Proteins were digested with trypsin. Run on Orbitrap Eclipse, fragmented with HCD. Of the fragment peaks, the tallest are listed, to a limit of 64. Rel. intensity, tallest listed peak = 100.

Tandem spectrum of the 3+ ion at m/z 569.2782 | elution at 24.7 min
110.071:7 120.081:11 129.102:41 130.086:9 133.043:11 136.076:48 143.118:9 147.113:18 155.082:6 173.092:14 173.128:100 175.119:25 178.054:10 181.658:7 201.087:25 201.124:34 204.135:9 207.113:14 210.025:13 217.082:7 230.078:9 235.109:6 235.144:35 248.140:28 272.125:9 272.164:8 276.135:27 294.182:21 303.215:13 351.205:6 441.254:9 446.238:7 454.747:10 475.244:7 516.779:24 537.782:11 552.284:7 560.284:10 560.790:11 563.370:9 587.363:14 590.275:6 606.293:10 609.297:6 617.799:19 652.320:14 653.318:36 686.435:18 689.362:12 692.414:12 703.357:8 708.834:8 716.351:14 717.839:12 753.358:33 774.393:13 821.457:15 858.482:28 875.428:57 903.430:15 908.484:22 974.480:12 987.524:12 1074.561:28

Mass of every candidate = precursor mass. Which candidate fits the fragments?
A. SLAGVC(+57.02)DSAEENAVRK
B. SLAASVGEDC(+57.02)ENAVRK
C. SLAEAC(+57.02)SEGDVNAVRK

It's C: SLAEAC(+57.02)SEGDVNAVRK. The b and y ion matches total 8 for A, 8 for B and 15 for C.

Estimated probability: 99%
Matched peaks: y1-H2O 129.102, y1-NH3 130.086, imm. C(cam) 133.043, y1 147.113, a2 173.128, b2 201.124, AEA internal 272.125, b3 272.164, y5 2+ 294.182, y2 303.215, y10 2+ 537.782, y5 587.363, y11 2+ 617.799, y12 2+ 653.318, y6 686.435, y13-H2O 2+ 708.834, y13 2+ 717.839, y14 2+ 753.358, y8 858.482, y9 987.524, y10 1074.561